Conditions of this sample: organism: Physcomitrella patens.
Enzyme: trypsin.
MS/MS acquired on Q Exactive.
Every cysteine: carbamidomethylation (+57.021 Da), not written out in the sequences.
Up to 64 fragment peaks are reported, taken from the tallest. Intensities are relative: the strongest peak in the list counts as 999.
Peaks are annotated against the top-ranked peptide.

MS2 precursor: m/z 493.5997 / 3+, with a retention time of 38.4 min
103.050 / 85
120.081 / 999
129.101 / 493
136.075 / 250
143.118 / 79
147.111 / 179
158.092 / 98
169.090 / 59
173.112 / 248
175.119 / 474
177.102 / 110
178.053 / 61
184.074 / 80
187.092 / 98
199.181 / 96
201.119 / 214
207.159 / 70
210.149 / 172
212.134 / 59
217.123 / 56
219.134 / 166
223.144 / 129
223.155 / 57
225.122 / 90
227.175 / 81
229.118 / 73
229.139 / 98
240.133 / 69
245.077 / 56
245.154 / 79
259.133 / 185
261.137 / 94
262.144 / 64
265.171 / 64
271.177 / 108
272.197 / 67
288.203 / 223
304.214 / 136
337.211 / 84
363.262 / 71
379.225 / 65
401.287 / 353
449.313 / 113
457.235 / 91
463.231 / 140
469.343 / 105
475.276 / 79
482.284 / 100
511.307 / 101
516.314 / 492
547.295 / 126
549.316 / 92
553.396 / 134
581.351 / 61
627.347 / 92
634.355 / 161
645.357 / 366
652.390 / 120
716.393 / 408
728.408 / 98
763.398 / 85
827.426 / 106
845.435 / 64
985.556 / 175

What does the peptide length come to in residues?
The peptide has 13 residues.

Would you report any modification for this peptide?
No modification to report.

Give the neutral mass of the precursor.
Using (m/z − 1.00728) × 3, the mass is 1477.777 Da.

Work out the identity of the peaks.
{"y1 +R": 175.119, "y2 +I": 288.203, "y3 +I": 401.287, "y4 +D": 516.314, "y5 +E": 645.357, "y6 +A": 716.393, "y7 +E": 845.435, "b6": 634.355, "b7 +E": 763.398, "y1-NH3": 158.092, "y2-NH3": 271.177, "y5-H2O": 627.347, "y7-H2O": 827.426, "int. II-CO": 199.181, "int. II": 227.175, "int. DI": 229.118, "int. ED": 245.077, "Imm-F": 120.081}

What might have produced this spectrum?
TKLSGFEAEDIIR (prob. 0.98)

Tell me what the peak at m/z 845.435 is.
mz=845.435; ion=y7; description=the last 7 residues (EAEDIIR), charge 1+

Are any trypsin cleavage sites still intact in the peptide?
Missed after K2; count 1.

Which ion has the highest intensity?
It is Imm-F at m/z 120.081: the immonium ion of phenylalanine.

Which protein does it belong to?
AAA+ ATPase domain-containing protein (LOC112284834, A0A7I4E9C0, Physcomitrium patens), residues 1061 to 1073.